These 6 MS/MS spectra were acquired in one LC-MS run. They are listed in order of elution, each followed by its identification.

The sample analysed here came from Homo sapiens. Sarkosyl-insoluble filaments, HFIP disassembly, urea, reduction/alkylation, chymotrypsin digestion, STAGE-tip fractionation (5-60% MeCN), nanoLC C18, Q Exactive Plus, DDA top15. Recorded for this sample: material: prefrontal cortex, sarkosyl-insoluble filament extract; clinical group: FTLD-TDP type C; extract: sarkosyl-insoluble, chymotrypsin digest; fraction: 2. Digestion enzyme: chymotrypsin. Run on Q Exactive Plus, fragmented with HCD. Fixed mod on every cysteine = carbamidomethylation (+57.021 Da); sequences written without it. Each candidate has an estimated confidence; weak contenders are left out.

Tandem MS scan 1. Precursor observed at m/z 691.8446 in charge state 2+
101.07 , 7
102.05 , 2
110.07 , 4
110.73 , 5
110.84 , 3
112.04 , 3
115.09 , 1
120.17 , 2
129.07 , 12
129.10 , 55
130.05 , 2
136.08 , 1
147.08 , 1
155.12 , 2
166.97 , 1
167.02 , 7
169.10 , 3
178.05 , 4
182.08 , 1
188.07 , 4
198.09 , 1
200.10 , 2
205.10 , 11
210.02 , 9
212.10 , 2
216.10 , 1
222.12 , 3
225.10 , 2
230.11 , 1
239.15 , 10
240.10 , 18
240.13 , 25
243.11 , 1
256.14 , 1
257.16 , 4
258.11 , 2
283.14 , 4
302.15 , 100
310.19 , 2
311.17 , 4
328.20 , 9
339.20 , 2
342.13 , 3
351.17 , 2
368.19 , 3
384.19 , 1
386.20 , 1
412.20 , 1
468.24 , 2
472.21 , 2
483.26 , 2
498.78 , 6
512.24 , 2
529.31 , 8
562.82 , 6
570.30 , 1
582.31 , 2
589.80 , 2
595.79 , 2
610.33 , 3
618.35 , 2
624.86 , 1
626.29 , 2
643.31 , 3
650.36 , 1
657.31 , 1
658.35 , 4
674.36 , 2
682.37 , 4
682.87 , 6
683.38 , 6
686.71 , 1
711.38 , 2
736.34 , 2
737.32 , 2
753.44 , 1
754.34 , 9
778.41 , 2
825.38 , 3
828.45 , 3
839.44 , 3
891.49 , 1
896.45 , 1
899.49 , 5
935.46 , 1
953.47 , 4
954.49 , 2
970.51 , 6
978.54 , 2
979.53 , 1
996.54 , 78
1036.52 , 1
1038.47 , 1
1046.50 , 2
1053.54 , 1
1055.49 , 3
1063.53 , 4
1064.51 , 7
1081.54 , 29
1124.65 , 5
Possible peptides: {"KQAPGQTQGGQPW": "99%"}
Modifications: none
Source protein: Myb-binding protein 1A (MYBBP1A, Q9BQG0)
Marked peaks:
205.10,y1
302.15,y2
1055.49,y10
257.16,b2
328.20,b3
610.33,b6
711.38,b7
839.44,b8
953.47,b10
1081.54,b11
589.80,b12++
412.20,y3-H2O
239.15,b2-H2O
240.13,b2-NH3
310.19,b3-H2O
311.17,b3-NH3
935.46,b10-H2O
468.24,b10-H2O++
1063.53,b11-H2O
1064.51,b11-NH3
683.38,a7
1053.54,a11
243.11,int QGG
283.14,int PGQ
384.19,int PGQT
101.07,Imm-Q

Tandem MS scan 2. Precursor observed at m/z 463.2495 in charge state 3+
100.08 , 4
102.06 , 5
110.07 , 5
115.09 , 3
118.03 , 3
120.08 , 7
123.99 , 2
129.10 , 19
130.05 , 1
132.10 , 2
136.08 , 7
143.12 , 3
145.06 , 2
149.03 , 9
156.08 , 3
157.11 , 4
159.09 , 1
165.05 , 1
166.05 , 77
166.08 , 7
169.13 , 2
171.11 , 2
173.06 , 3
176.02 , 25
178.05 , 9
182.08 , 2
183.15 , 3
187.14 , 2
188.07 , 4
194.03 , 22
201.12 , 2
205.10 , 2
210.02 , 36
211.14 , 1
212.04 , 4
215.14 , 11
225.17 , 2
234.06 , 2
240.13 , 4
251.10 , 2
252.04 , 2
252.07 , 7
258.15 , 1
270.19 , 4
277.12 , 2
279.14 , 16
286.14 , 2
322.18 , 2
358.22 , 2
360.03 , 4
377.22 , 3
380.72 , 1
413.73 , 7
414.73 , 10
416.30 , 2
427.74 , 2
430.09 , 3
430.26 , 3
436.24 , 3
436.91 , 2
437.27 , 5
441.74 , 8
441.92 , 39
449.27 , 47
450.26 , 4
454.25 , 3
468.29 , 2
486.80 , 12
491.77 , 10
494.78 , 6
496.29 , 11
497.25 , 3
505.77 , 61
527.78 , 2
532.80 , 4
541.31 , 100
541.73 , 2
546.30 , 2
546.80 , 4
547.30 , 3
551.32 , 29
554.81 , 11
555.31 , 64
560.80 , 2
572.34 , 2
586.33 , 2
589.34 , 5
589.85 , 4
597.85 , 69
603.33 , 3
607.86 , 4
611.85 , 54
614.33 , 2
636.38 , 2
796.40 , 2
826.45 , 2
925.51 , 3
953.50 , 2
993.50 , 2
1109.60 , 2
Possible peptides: {"RLPETREQVLM(+15.99)": "99%"}
Modifications: oxidation on M11
Source protein: Synaptic vesicle glycoprotein 2B (SV2B, Q7L1I2)
Marked peaks:
166.05,y1
279.14,y2
270.19,b2
496.29,b4
377.22,b6++
441.74,b7++
505.77,b8++
1109.60,b9
555.31,b9++
611.85,b10++
215.14,y2-CH4SO
240.13,b4-NH3++
993.50,b8-NH3
546.30,b9-H2O++
546.80,b9-NH3++
603.33,b10-NH3++
468.29,a4
441.92,precursor-CH4SO+++
102.06,Imm-E

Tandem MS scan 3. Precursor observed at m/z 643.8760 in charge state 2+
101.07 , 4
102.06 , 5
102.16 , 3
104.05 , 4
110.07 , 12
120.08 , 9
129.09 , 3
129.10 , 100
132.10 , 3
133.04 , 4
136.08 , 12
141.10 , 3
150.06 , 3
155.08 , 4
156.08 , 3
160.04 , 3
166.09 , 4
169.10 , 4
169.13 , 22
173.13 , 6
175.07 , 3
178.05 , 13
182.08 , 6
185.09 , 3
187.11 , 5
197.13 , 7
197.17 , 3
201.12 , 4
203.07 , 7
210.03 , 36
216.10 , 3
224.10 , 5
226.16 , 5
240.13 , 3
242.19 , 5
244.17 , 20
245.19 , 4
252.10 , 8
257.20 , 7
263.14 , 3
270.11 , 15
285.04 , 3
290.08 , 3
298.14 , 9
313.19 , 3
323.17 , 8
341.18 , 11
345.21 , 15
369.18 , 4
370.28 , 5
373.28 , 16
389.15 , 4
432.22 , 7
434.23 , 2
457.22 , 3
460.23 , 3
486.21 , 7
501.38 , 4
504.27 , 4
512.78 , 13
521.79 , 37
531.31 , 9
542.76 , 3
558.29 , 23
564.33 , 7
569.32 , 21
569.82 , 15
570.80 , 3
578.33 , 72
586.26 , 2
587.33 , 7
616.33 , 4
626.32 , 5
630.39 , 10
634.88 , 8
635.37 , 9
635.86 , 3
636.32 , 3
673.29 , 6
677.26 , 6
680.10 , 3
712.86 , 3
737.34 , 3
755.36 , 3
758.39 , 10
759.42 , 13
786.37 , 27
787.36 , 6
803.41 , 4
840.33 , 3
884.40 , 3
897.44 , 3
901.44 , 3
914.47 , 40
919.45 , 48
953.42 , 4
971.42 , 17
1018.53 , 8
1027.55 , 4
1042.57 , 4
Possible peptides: {"NARDESIKKLL": "99%"}
Modifications: none
Marked peaks:
132.10,y1
245.19,y2
373.28,y3
501.38,y4
457.22,b4
586.26,b5
673.29,b6
786.37,b7
914.47,b8
1042.57,b9
521.79,b9++
578.33,b10++
897.44,b8-NH3
512.78,b9-H2O++
569.32,b10-H2O++
569.82,b10-NH3++
758.39,a7
634.88,precursor-H2O++
635.37,precursor-NH3++
370.28,int IKK
102.06,Imm-E

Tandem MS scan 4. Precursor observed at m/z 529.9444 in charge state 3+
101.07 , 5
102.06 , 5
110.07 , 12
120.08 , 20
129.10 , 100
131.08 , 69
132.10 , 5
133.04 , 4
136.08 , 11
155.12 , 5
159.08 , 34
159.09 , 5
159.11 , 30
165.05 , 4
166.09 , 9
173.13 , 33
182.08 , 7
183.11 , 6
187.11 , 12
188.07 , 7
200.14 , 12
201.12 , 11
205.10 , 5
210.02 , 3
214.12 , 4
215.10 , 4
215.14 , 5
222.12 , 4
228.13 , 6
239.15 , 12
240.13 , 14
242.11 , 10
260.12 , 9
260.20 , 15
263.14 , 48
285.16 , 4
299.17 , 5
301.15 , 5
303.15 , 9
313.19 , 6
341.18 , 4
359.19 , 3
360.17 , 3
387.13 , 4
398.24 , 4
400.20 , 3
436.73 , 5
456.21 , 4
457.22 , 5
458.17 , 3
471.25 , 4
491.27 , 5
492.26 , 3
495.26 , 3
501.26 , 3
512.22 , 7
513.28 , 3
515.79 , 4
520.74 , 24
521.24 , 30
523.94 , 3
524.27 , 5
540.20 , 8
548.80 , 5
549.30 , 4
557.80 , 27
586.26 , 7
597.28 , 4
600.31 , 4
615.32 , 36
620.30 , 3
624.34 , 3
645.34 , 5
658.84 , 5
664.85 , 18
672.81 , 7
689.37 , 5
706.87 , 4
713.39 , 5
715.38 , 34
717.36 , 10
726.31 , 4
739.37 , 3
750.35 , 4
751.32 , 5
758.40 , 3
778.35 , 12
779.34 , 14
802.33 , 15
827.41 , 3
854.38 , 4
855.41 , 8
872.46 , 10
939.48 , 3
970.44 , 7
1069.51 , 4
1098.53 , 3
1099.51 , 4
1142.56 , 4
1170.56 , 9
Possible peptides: {"SATVDQRLPECAKL": "99%"}
Modifications: only the fixed ones
Source protein: 26S proteasome non-ATPase regulatory subunit 12 (PSMD12, O00232)
Marked peaks:
132.10,y1
260.20,y2
491.27,y4
620.30,y5
717.36,y6
557.80,y9++
615.32,y10++
664.85,y11++
715.38,y12++
159.08,b2
260.12,b3
548.80,y9-H2O++
549.30,y9-NH3++
242.11,b3-H2O
341.18,b4-H2O
456.21,b5-H2O
131.08,a2
523.94,precursor-H2O+++
360.17,int CAK
387.13,int PEC
400.20,int DQR
458.17,int PECA
513.28,int DQRL
586.26,int PECAK
101.07,Imm-Q
102.06,Imm-E
133.04,Imm-C(cam)
524.27,precursor-H2O+++ isotope

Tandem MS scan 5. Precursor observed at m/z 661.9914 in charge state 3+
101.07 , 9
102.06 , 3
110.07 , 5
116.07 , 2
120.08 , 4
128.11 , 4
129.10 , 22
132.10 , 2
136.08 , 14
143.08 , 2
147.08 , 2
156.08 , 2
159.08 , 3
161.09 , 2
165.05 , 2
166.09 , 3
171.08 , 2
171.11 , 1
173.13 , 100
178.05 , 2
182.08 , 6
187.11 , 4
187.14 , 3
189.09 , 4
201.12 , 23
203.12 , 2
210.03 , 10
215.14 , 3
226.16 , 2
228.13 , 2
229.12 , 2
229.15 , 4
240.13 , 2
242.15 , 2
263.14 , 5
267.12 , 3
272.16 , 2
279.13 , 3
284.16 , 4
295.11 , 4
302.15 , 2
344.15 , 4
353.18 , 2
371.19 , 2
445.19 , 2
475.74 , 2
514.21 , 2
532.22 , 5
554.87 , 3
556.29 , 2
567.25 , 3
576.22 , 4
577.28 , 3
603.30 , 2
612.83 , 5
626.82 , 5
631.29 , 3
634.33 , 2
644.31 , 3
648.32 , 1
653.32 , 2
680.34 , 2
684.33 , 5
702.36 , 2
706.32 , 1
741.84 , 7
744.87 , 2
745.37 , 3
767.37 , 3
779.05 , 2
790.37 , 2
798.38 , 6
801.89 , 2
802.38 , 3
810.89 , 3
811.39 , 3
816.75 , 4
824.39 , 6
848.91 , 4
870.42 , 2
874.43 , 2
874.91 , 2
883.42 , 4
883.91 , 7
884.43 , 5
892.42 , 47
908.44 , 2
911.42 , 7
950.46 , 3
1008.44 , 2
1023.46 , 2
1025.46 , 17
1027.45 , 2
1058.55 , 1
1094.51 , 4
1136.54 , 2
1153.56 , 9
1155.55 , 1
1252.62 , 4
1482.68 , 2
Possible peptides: {"TVSTLDDVKNSGSIRDNY": "99%"}
Modifications: none
Source protein: S phase cyclin A-associated protein in the endoplasmic reticulum (SCAPER, Q9BY12)
Marked peaks:
182.08,y1
567.25,y4
680.34,y5
767.37,y6
824.39,y7
911.42,y8
1025.46,y9
1153.56,y10
577.28,y10++
1252.62,y11
626.82,y11++
684.33,y12++
1482.68,y13
741.84,y13++
798.38,y14++
848.91,y15++
892.42,y16++
201.12,b2
1008.44,y9-NH3
1136.54,y10-NH3
883.42,y16-H2O++
883.91,y16-NH3++
371.19,b4-H2O
644.31,b13-NH3++
173.13,a2
161.09,int ST-CO
171.08,int ST-H2O
187.11,int VS
187.14,int TL-CO
189.09,int ST
215.14,int TL
229.12,int LD
344.15,int LDD
445.19,int TLDD
136.08,Imm-Y

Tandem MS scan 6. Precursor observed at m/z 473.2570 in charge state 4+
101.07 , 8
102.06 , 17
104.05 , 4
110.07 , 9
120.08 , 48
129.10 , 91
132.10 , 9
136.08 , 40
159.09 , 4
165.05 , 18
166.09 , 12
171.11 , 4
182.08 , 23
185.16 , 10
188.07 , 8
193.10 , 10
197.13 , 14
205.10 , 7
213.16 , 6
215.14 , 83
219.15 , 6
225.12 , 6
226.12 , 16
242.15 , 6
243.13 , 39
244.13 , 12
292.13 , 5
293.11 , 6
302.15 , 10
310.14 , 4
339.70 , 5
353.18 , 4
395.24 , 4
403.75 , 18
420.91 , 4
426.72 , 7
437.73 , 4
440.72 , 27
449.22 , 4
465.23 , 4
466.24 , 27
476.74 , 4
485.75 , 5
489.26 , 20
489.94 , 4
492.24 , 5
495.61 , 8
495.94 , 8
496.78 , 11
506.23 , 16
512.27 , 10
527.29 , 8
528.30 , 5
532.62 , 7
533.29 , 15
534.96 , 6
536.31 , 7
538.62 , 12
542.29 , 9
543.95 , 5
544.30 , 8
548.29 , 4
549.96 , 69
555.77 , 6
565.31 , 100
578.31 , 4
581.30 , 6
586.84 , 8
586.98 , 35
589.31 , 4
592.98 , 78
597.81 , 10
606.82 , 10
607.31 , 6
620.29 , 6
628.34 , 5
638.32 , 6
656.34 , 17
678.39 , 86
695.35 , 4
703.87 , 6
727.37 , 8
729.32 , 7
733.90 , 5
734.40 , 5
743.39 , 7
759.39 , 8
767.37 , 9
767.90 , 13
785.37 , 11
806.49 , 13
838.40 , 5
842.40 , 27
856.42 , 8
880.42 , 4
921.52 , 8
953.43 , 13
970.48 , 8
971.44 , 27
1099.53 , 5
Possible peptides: {"IELQREEADKLVRQY": "99%"}
Modifications: none
Source protein: Heterogeneous nuclear ribonucleoprotein U-like protein 1 (HNRNPUL1, Q9BUJ2)
Marked peaks:
182.08,y1
310.14,y2
466.24,y3
565.31,y4
678.39,y5
339.70,y5++
806.49,y6
403.75,y6++
921.52,y7
496.78,y8++
703.87,y11++
767.90,y12++
512.27,y12+++
549.96,y13+++
592.98,y14+++
243.13,b2
606.82,b10++
292.13,y2-H2O
293.11,y2-NH3
449.22,y3-NH3
548.29,y4-NH3
395.24,y6-NH3++
695.35,y11-NH3++
759.39,y12-NH3++
225.12,b2-H2O
476.74,b8-NH3++
597.81,b10-H2O++
215.14,a2
185.16,int LV-CO
213.16,int LV
242.15,int LQ
244.13,int DK
101.07,Imm-Q
102.06,Imm-E
136.08,Imm-Y